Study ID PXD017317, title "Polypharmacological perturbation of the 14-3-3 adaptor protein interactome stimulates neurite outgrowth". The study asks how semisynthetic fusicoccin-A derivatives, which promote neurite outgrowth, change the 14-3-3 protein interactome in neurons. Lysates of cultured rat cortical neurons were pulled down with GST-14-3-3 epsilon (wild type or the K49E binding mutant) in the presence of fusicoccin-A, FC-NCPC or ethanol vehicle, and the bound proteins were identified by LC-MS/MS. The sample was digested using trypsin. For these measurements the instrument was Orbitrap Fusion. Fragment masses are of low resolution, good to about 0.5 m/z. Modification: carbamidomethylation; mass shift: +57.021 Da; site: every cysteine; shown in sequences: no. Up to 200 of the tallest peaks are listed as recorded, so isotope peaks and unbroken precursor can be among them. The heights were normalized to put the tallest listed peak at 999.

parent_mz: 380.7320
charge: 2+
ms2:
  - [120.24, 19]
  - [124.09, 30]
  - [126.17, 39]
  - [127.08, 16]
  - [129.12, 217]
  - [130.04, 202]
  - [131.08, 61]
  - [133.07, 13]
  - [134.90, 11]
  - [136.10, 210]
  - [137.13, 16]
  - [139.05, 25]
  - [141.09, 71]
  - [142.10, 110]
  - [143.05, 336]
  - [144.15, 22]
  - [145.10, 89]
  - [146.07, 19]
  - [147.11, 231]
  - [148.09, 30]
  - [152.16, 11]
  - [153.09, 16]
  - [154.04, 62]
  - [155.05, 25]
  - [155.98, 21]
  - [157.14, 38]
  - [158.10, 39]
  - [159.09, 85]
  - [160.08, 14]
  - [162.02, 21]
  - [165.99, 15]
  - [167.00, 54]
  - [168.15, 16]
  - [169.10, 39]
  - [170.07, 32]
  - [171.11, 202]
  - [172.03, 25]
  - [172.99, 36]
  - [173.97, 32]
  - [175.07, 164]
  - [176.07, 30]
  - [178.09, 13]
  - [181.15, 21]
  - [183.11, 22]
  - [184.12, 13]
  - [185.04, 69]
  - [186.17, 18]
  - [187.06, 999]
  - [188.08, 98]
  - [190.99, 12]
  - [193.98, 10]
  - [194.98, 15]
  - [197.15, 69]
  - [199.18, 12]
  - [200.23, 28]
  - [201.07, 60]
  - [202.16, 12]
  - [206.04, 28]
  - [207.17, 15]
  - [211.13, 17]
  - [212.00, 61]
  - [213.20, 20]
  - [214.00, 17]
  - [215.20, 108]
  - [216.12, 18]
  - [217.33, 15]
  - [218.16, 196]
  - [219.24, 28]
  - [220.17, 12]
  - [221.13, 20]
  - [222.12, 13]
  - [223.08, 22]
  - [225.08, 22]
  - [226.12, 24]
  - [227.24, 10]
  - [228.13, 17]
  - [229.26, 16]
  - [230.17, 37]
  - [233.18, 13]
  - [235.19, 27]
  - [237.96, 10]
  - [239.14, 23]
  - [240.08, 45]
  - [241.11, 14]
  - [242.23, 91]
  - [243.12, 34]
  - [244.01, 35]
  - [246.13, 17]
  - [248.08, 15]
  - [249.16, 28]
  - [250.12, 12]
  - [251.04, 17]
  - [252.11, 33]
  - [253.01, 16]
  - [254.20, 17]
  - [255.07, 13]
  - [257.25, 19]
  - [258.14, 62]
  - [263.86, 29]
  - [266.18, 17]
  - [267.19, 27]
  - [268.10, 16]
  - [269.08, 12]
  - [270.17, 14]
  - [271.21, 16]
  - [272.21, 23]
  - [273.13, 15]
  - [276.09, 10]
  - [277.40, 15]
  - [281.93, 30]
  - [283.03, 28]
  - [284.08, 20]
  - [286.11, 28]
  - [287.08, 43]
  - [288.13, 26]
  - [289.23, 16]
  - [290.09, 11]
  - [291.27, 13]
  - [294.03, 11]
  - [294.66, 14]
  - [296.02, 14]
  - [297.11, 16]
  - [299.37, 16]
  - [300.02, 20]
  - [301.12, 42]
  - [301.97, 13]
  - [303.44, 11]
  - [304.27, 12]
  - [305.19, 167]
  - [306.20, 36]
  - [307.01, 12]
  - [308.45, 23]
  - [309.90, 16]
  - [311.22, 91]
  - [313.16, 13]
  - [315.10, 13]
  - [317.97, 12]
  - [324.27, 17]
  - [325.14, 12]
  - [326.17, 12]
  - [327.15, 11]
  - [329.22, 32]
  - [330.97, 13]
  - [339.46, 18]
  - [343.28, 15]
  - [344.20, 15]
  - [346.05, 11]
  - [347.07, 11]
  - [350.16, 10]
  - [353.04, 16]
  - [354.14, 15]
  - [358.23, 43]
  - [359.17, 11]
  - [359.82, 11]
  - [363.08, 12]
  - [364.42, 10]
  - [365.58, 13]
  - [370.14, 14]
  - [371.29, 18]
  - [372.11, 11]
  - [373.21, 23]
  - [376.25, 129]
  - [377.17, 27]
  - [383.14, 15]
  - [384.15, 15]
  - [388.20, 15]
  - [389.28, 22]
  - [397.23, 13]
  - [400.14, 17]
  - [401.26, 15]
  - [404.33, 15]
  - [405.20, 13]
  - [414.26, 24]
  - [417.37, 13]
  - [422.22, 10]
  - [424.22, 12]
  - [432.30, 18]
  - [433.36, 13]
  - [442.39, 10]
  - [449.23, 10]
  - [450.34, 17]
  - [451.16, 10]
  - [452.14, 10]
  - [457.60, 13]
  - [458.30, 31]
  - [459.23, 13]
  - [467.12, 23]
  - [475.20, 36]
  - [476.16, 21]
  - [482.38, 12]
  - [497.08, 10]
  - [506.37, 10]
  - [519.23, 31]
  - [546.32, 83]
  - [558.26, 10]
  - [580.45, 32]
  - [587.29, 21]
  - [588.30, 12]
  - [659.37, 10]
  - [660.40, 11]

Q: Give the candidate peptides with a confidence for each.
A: {"TLAVASAK": 0.99}

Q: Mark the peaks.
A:
  147.11 y1 +K
  218.16 y2 +A
  305.19 y3 +S
  376.25 y4 +A
  546.32 y6 +AV
  215.20 b2 +TL
  286.11 b3 +A
  129.12 y1-H2O
  358.23 y4-H2O
  458.30 y5-NH3
  197.15 b2-H2O
  187.06 a2
  359.17 y4-H2O iso1
  377.17 y4 iso1
  459.23 y5-NH3 iso1

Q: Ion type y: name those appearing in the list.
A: y1, y2, y3, y4 and y6.

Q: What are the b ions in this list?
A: b2 and b3.

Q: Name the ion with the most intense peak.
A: The peak at m/z 187.06 is assigned to a2, which represents the first 2 residues (TL), charge 1+, minus CO.

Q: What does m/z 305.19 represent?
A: You are looking at y3 at m/z 305.19, which corresponds to the last 3 residues (SAK), charge 1+.